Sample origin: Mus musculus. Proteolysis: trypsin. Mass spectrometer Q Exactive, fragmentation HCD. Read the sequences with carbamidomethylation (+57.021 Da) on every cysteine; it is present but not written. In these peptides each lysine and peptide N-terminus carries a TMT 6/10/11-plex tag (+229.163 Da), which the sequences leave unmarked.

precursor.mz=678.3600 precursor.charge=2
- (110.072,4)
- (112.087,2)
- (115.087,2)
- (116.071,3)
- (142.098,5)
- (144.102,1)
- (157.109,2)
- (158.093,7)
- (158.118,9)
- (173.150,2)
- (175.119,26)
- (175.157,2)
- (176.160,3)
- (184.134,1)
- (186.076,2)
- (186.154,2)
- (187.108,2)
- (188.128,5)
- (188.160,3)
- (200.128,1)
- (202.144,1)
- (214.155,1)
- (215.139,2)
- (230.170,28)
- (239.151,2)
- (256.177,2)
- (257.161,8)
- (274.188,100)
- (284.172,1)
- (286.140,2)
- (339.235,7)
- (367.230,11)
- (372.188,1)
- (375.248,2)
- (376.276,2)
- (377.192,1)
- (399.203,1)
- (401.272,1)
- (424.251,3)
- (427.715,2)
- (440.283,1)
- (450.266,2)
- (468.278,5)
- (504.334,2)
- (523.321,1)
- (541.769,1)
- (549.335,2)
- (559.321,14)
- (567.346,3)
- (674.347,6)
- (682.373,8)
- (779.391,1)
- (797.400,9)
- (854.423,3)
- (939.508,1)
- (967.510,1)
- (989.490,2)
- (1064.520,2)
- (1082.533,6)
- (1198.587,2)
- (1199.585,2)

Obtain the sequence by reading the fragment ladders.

From precursor m/z 678.3600 and charge 2+, the neutral mass comes to 1354.705 Da.

y series, C-terminal residue first, counted from water plus a proton (19.018):
y1 175.119: +156.101 = R
y2 274.188: +99.069 = V
y 559.321: +285.133 = a gap, perhaps E + R, or V + W
y 674.347: +115.026 = D
y 989.490: +315.143 = residues not identified by this step
From the last y ion to the intact peptide (MH+): 366.22 = H with the terminal +229.16

b series, reading in from the N-terminus, initial value a proton (1.007):
b1 367.230: +366.223 = H with the terminal +229.16
b2 468.278: +101.048 = T
b3 567.346: +99.068 = V
b4 682.373: +115.027 = D
b5 797.400: +115.027 = D
b6 854.423: +57.023 = G
b7 967.510: +113.087 = L/I
b8 1082.533: +115.023 = D
Gap from the last b ion to MH+ - H2O: 255.17 = a gap, perhaps R + V

Result: HTVDDGLDVR, 1354.704 Da (calculated). The masses do not tell L from I, so that choice is not read from the ladders.

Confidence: confident
Matched peaks:
274.188: y2
230.170: intact tag
175.119: y1
559.321: y5
367.230: b1
797.400: b5
257.161: y2-NH3
682.373: b4
158.093: y1-NH3
339.235: a1
1082.533: b8
674.347: y6
468.278: b2
110.072: imm H
854.423: b6
567.346: b3
427.715: b6(2+)
989.490: y9
549.335: b3-H2O
157.109: y1-H2O
286.140: int DGL
112.087: imm R-NH3
450.266: b2-H2O
256.177: y2-H2O
1064.520: b8-H2O
779.391: b5-H2O
372.188: y3-NH3
939.508: a7
440.283: a2
541.769: b8(2+)
967.510: b7
399.203: b5(2+)